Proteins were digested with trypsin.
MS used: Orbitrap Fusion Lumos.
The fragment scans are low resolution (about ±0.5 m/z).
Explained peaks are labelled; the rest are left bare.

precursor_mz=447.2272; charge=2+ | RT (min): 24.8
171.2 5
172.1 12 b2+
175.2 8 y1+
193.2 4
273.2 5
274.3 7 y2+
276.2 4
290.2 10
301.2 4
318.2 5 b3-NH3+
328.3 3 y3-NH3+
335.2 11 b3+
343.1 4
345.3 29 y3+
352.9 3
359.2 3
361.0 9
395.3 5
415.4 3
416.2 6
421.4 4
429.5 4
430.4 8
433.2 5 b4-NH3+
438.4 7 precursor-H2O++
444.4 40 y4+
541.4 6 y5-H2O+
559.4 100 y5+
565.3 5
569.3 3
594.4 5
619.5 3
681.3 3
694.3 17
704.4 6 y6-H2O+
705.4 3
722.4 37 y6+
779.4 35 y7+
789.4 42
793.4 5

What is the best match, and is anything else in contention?
* NGYDVAVR, probability 99%

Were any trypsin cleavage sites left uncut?
There are none.

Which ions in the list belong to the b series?
b2 and b3.